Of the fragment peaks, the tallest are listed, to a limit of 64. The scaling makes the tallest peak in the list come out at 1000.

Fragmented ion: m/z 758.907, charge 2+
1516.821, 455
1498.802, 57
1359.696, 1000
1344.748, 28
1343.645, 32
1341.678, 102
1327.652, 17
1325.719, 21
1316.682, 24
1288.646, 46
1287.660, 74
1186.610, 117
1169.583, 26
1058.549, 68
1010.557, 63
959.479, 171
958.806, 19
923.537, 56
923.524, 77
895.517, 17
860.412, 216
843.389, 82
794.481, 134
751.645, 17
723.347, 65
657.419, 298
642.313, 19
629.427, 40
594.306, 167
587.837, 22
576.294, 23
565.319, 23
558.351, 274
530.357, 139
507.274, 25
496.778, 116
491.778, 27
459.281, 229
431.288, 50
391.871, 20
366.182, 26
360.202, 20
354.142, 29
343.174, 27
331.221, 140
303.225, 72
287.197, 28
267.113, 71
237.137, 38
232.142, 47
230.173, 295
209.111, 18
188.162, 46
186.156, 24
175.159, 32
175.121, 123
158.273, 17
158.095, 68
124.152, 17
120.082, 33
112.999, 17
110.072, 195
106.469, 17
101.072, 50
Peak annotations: Imm-Q 101.072 | Imm-H 110.072 | Imm-F 120.082 | y1-NH3 158.095 | y1 175.121 | cleaved tag 230.173 | y2 232.142 | int(VH) 237.137 | int(HE) 267.113 | a1 303.225 | b1 331.221 | y3-NH3 343.174 | int(HES) 354.142 | y3 360.202 | int(VHE) 366.182 | a2 431.288 | b2 459.281 | b7-H2O 2+ 496.778 | y4 507.274 | a3 530.357 | b3 558.351 | y5-H2O 576.294 | y5 594.306 | a4 629.427 | b4 657.419 | y6 723.347 | b5 794.481 | y7-NH3 843.389 | y7 860.412 | b6 923.524 | y8 959.479 | b7 1010.557 | y9 1058.549 | y10-NH3 1169.583 | y10 1186.610 | p 1516.821
First choice: [TMT6plex]-TQVVHESFQGR (prob. 99%)
Mods: a TMT 6/10/11-plex tag on the N-terminus
Calculated mass: 1515.7997 Da
Bonds covered: 10 of 10
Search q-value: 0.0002
From protein: Myelin-associated glycoprotein (Mag, P20917)
Taxon: Mus musculus
Stretches of unproven order: none

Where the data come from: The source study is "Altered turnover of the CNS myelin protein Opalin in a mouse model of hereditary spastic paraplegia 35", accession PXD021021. Origin (species): Mus musculus. Recorded for this sample: material: brain myelin; mixed conditions: wild type and FA2H knockout at 6, 13 and 17 months. Digestion enzyme: trypsin. Measurements were performed with LTQ Orbitrap Velos as the instrument. Peaks come from MaxQuant's processed lists, in which most multiply charged fragments are given as 1+.